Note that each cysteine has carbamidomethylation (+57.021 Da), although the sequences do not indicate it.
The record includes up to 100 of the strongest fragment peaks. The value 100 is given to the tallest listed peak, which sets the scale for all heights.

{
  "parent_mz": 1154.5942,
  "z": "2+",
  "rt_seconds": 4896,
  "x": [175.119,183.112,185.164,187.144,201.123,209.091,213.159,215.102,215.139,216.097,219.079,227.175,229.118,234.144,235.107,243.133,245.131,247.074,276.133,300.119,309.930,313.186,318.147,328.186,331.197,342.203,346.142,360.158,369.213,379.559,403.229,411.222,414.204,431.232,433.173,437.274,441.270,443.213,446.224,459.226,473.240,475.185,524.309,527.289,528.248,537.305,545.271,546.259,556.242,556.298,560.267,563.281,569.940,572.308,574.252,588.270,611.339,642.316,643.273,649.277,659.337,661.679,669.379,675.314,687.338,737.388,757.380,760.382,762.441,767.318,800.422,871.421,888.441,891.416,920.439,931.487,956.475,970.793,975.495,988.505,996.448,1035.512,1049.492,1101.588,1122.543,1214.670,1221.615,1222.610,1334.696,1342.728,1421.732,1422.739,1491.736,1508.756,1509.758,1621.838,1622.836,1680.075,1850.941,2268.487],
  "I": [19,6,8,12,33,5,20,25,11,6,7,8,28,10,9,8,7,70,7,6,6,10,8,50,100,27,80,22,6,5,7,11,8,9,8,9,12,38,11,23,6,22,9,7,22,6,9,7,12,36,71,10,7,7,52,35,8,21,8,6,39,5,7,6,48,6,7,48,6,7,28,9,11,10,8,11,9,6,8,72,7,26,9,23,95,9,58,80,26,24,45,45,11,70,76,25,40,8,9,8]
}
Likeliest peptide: MDVLDLLSSLVSFQTVNDPSK
ID confidence: secure, 99%
Mods: none; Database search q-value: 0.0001; Taxon: Coprothermobacter proteolyticus; Precursor neutral mass: 2307.174 Da
Assigned peaks: internal-LS-H2O 183.112, internal-VL-CO 185.164, internal-LS 201.123, internal-VL 213.159, internal-DV 215.102, a2 219.079, internal-LL 227.175, internal-LD 229.118, y2 234.144, internal-SF 235.107, b2 247.074, internal-FQ 276.133, internal-DPS 300.119, y3-H2O 313.186, a3 318.147, internal-DVL 328.186, y3 331.197, internal-LDL 342.203, b3 346.142, a4 431.232, internal-VLDL 441.270, internal-DVLD 443.213, y4 446.224, b4 459.226, a5 546.259, b5-H2O 556.242, y5 560.267, b5 574.252, y6 659.337, b6 687.338, y7 760.382, b7 800.422, y8-NH3 871.421, y8 888.441, b9-H2O 956.475, y9 1035.512, y10 1122.543, y11 1221.615, y11 13C 1222.610, y12 1334.696, y13 1421.732, y13 13C 1422.739, y14-NH3 1491.736, y14 1508.756, y14 13C 1509.758, y15 1621.838, y15 13C 1622.836

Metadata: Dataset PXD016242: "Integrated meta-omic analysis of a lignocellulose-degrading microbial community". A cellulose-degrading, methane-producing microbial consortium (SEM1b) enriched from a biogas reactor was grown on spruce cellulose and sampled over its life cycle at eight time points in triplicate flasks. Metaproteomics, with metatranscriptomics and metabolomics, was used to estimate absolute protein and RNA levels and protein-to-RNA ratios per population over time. The protease used was trypsin. The peptide ions were fragmented by HCD; the mass spectrometer was Q Exactive.